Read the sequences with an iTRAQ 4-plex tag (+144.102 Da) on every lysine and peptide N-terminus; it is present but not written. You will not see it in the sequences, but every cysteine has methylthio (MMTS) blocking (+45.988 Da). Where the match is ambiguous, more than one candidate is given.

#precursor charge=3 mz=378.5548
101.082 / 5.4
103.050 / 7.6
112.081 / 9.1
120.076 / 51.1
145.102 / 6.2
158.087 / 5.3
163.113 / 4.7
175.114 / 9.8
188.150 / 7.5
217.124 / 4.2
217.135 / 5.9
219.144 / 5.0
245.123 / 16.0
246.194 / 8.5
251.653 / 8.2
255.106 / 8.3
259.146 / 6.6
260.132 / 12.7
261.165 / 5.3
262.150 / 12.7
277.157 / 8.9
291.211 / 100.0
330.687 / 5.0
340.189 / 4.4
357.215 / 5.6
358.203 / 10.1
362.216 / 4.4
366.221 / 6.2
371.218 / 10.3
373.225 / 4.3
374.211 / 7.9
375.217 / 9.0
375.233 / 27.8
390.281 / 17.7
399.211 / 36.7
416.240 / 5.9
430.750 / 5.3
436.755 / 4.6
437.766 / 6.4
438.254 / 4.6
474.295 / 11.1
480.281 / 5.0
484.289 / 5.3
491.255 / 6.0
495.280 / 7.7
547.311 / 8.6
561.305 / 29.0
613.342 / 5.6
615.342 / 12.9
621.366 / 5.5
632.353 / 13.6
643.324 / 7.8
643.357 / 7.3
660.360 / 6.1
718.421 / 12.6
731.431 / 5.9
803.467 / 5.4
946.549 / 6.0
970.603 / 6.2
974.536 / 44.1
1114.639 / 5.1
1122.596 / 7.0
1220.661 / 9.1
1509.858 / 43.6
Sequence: DRPFVLSR (0.99)
Modified residues: only the fixed ones
Elemental formula: C48[13C]3H84N15[15N]O13
Error: -4.3 ppm
Cleavages seen: 7 of 7
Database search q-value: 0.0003
Neutral mass: 1132.643 Da
Residues the ladder does not order: none
Assignments:
101.082 / 5.4 = unknown
103.050 / 7.6 = unknown
112.081 / 9.1 = unknown
120.076 / 51.1 = unknown
145.102 / 6.2 = unknown
158.087 / 5.3 = unknown
163.113 / 4.7 = unknown
175.114 / 9.8 = unknown
188.150 / 7.5 = unknown
217.124 / 4.2 = unknown
217.135 / 5.9 = unknown
219.144 / 5.0 = unknown
245.123 / 16.0 = y2-NH3
246.194 / 8.5 = unknown
251.653 / 8.2 = unknown
255.106 / 8.3 = unknown
259.146 / 6.6 = unknown
260.132 / 12.7 = b1
261.165 / 5.3 = unknown
262.150 / 12.7 = y2
277.157 / 8.9 = unknown
291.211 / 100.0 = unknown
330.687 / 5.0 = b4(2+)
340.189 / 4.4 = unknown
357.215 / 5.6 = unknown
358.203 / 10.1 = y3-NH3
362.216 / 4.4 = unknown
366.221 / 6.2 = unknown
371.218 / 10.3 = b5-H2O(2+)
373.225 / 4.3 = unknown
374.211 / 7.9 = unknown
375.217 / 9.0 = unknown
375.233 / 27.8 = y3
390.281 / 17.7 = unknown
399.211 / 36.7 = b2-NH3
416.240 / 5.9 = b2
430.750 / 5.3 = unknown
436.755 / 4.6 = b6(2+)
437.766 / 6.4 = y7(2+)
438.254 / 4.6 = unknown
474.295 / 11.1 = y4
480.281 / 5.0 = b7(2+)
484.289 / 5.3 = unknown
491.255 / 6.0 = unknown
495.280 / 7.7 = b3-H2O
547.311 / 8.6 = unknown
561.305 / 29.0 = unknown
613.342 / 5.6 = unknown
615.342 / 12.9 = unknown
621.366 / 5.5 = y5
632.353 / 13.6 = unknown
643.324 / 7.8 = b4-NH3
643.357 / 7.3 = unknown
660.360 / 6.1 = b4
718.421 / 12.6 = y6
731.431 / 5.9 = unknown
803.467 / 5.4 = unknown
946.549 / 6.0 = unknown
970.603 / 6.2 = unknown
974.536 / 44.1 = unknown
1114.639 / 5.1 = unknown
1122.596 / 7.0 = unknown
1220.661 / 9.1 = unknown
1509.858 / 43.6 = unknown

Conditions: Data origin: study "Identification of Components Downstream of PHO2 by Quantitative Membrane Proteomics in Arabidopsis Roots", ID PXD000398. The sample was prepared from Arabidopsis thaliana. Conditions of this sample: material: root; fraction: SCX fraction 48. The proteins had been digested by trypsin. Measured on TripleTOF 5600.